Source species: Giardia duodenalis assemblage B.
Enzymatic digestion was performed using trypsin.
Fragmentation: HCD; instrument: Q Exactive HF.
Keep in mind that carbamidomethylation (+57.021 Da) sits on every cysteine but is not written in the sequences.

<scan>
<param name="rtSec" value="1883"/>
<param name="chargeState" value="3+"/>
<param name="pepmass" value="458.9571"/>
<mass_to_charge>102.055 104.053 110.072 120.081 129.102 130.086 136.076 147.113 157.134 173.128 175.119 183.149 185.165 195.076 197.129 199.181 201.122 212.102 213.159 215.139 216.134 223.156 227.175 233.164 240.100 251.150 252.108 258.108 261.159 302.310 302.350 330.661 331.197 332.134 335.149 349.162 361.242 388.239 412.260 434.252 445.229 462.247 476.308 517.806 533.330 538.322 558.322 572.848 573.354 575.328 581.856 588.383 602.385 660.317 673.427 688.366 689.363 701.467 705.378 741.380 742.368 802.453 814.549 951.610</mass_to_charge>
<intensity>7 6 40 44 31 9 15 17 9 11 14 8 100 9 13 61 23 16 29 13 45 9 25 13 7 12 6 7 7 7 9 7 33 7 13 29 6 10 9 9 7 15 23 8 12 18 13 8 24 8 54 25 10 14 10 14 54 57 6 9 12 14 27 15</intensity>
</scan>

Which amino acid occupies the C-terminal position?
It is lysine (K).

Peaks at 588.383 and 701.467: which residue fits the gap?
Gap: 113.084 | Match: leucine or isoleucine (L/I) | Residue mass: 113.084

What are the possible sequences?
#1 IVPNHILTALRK, 99%

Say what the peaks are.
a(2) = 185.17, y(6) = 701.47, y(10)^2 = 581.86, imm(H) = 110.07, y(1)-H2O = 129.10, b(2) = 213.16, int. PNH = 349.16, y(7) = 814.55, y(5) = 588.38, y(8)^2 = 476.31, y(1) = 147.11, int. PNHI = 462.25, y(8) = 951.61, y(9)^2 = 533.33, y(10)^3 = 388.24, y(1)-NH3 = 130.09, int. PNHIL = 575.33, y(10)-H2O^2 = 572.85